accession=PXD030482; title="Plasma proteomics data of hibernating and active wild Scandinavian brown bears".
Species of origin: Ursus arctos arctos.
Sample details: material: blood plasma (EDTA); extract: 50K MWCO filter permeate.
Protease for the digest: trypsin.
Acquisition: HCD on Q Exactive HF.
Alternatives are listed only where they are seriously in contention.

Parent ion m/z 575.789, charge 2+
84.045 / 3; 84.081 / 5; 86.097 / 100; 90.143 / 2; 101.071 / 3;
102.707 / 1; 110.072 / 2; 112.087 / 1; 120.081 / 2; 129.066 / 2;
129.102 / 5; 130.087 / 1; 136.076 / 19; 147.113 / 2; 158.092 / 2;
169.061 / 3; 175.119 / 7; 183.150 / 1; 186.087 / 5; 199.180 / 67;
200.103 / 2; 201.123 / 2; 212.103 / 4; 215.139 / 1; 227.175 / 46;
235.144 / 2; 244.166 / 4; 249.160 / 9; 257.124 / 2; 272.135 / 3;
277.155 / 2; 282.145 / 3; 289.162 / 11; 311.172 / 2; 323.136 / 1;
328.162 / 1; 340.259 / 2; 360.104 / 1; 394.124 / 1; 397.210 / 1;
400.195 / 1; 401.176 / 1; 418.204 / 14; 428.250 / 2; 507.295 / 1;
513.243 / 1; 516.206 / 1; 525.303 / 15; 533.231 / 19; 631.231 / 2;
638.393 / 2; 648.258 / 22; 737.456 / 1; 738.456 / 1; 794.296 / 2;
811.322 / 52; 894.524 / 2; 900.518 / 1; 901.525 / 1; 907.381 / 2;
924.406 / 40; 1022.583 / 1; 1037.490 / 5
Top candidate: LLIYN(deam)DENR 99%
Calculated monoisotopic mass: 1149.5666 Da; Intensity explained: 83%; Cleavages seen: 8 of 8; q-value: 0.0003; Measured neutral mass: 1149.563 Da
Fragment annotation:
86.097: imm(L/I)
199.180: a2+
811.322: y6+
227.175: b2+
924.406: y7+
648.258: y5+
533.231: y4+
136.076: imm(Y)
418.204: y3+
289.162: y2+
249.160: internal-IY-CO
175.119: y1+
1037.490: y8+
272.135: y2-NH3+
84.045: imm(E-H2O)
794.296: y6-NH3+
340.259: b3+
277.155: internal-IY
907.381: y7-NH3+
631.231: y5-NH3+
158.092: y1-NH3+
112.087: imm(R-NH3)
516.206: y4-NH3+
400.195: y3-H2O+
394.124: internal-YN(deam)D
360.104: internal-N(deam)DE
401.176: y3-NH3+